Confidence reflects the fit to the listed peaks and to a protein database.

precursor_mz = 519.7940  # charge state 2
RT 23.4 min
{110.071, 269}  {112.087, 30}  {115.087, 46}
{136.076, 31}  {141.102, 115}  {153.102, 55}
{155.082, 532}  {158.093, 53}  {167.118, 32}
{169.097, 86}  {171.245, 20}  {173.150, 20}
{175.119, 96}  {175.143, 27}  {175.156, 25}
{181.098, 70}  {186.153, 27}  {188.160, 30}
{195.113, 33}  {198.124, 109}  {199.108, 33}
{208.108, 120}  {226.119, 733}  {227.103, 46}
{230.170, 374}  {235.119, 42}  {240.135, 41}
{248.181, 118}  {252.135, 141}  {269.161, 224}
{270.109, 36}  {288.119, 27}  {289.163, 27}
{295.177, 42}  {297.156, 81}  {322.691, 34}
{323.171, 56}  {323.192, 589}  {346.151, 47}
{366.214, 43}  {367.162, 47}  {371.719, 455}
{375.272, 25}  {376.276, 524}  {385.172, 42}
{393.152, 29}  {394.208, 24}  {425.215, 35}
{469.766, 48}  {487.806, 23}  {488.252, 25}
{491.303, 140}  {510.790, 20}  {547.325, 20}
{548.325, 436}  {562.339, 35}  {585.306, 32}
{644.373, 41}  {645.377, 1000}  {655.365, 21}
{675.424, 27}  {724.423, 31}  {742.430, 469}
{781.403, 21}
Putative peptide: GPAAPPGDK(tmt) (confidence 0.99)
Formula: C43[13C]4H76N11[15N]O14
Calculated mass: 1037.5708 Da
Precursor mass error: +2.5 ppm
Share of listed intensity explained: 80%
Bonds covered: 7 of 8
Measured neutral mass: 1037.573 Da
Order not shown by the fragments: G1-P2
Peaks accounted for: 376.276 is y1, 491.303 is y2, 548.325 is y3, 645.377 is y4, 323.192 is y4^2, 742.430 is y5, 371.719 is y5^2, 155.082 is b2, 226.119 is b3, 297.156 is b4, 394.208 is b5, 724.423 is y5-H2O, 208.108 is b3-H2O, 198.124 is a3, 269.161 is a4, 366.214 is a5, 510.790 is parent-H2O^2, 141.102 is int(PA-CO), 167.118 is int(PP-CO), 169.097 is int(PA), 195.113 is int(PP), 240.135 is int(PAA), 252.135 is int(PPG), 270.109 is int(PGD), 323.171 is int(APPG), 367.162 is int(PPGD), 230.170 is whole tag

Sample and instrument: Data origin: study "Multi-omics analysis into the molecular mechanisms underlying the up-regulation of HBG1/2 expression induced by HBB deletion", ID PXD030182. The sample material stems from Homo sapiens. FASP trypsin digestion, 6-plex TMT labelling, HPLC peptide fractionation, TiO2 phosphopeptide enrichment; nano-LC (EASY-nLC 1000) C18 gradient with formic acid/acetonitrile, Orbitrap Exploris 480, DDA top-15 HCD. Cleavage enzyme: trypsin. Dissociation method: HCD.